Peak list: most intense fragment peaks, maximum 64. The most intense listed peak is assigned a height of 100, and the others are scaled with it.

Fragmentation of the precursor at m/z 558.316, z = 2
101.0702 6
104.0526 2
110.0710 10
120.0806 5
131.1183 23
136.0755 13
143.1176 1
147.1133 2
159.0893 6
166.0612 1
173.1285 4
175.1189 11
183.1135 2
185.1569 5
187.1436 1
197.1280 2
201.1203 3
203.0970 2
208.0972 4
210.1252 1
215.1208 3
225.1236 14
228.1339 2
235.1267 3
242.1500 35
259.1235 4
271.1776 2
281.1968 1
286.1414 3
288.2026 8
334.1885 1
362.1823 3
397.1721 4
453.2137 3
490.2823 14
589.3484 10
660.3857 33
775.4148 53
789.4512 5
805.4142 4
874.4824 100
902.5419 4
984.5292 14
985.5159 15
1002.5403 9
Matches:
- IQVDAVMALR (prob. 99%)
Calculated monoisotopic mass: 1114.6169 Da | Bond coverage: 8 of 9 | Measured neutral mass: 1114.617 Da
Peak labels: 874.4824 (y8) | 775.4148 (y7) | 242.1500 (b2) | 660.3857 (y6) | 985.5159 (y9-NH3) | 490.2823 (y4) | 225.1236 (b2-NH3) | 984.5292 (y9-H2O) | 175.1189 (y1) | 589.3484 (y5) | 1002.5403 (y9) | 288.2026 (y2) | 101.0702 (immonium Q) | 286.1414 (int. VDA) | 271.1776 (y2-NH3) | 228.1339 (int. QV) | 104.0526 (immonium M)

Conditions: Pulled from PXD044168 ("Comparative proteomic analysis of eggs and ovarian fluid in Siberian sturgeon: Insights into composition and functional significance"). The biological source of the sample is Acipenser baerii. The sample was digested using trypsin. MS used: Orbitrap Exploris 480.